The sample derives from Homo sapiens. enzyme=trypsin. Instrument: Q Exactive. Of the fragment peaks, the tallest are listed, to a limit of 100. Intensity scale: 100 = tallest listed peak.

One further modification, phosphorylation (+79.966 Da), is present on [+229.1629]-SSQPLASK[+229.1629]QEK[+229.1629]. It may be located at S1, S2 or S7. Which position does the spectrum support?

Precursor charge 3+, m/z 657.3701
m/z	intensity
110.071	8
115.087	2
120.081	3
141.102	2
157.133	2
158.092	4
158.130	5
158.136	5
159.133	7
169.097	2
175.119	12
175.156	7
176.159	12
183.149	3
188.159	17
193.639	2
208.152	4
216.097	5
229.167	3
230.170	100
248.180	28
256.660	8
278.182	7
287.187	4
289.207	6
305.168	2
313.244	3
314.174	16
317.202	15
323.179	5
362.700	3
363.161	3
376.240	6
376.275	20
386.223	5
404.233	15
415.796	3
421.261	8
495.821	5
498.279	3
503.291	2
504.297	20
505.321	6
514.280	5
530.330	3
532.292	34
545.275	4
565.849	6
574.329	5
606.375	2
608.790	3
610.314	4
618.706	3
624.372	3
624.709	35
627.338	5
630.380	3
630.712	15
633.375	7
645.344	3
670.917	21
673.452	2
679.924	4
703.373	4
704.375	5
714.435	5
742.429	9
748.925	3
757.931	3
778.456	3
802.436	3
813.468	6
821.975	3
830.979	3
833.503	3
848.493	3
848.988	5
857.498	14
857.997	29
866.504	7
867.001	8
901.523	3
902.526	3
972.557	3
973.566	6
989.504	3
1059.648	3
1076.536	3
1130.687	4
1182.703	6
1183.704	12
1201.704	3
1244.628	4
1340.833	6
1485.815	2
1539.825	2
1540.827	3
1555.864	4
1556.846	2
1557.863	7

S7 is the site: [+229.1629]-SSQPLAS[+79.9663]K[+229.1629]QEK[+229.1629]. The ion evidence from b2+ at 404.233, b3+ at 532.292 and b5+ at 742.429 matches a modified S7 and not a modification on S2. Ion evidence (b1+ at 317.202, b2+ at 404.233 and b3+ at 532.292) fits S7, not S1.

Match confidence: 0.99
Peaks accounted for:
  376.28 y1+
  505.32 y2+
  633.38 y3+
  495.82 y4++
  317.20 b1+
  404.23 b2+
  532.29 b3+
  742.43 b5+
  813.47 b6+
  1059.65 y5-H3PO4+
  530.33 y5-H3PO4++
  1130.69 y6-H3PO4+
  565.85 y6-H3PO4++
  1340.83 y8-H3PO4+
  670.92 y8-H3PO4++
  778.46 y10-H3PO4++
  386.22 b2-H2O+
  514.28 b3-H2O+
  748.93 b10-H3PO4++
  289.21 a1+
  376.24 a2+
  504.30 a3+
  714.44 a5+
  624.71 parent-H3PO4+++
  230.17 whole tag